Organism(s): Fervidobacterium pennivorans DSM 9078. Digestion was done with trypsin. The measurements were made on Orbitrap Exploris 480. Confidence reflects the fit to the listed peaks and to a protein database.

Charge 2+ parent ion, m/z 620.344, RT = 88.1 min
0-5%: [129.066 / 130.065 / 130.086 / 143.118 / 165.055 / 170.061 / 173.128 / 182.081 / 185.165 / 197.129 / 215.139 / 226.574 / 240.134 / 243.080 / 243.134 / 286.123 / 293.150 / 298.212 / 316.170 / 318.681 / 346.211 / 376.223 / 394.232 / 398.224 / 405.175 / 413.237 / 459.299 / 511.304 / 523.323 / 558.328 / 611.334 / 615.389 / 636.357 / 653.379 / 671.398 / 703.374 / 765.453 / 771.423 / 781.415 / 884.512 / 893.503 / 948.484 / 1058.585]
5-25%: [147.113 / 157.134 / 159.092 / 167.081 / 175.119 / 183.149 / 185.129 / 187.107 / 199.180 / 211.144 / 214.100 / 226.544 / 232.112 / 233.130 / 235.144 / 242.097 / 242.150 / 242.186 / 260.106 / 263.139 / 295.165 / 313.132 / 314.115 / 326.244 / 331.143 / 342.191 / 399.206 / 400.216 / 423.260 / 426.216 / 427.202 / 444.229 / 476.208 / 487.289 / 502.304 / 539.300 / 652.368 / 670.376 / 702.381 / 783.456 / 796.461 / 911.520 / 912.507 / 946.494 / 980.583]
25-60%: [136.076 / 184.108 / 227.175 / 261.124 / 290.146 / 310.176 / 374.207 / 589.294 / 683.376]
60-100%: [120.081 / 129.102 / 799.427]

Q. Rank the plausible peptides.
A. QMALLPYLKY
How sure: 99%

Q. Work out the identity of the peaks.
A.
* 182.08 = y1
* 310.18 = y2
* 423.26 = y3
* 683.38 = y5
* 342.19 = y5²⁺
* 796.46 = y6
* 980.58 = y8
* 260.11 = b2
* 331.14 = b3
* 444.23 = b4
* 293.15 = y2-NH3
* 242.10 = b2-H2O
* 243.08 = b2-NH3
* 313.13 = b3-H2O
* 314.12 = b3-NH3
* 426.22 = b4-H2O
* 427.20 = b4-NH3
* 539.30 = b5-H2O
* 636.36 = b6-H2O
* 912.51 = b8-H2O
* 232.11 = a2
* 611.33 = precursor-H2O²⁺
* 298.21 = internal ALL
* 316.17 = internal MAL
* 374.21 = internal LPY
* 487.29 = internal LLPY
* 502.30 = internal PYLK
* 136.08 = Imm-Y
Looks chimeric with: EKLGIEIQFPIIADDR, charge 3, m/z 619.68; its peaks: y1 175.12, y2 290.15, y3 405.18, y4 476.21, y5 589.29, b6 670.38, y6 702.38, b7 783.46, y7 799.43, b8 911.52, y8 946.49, b9 1058.59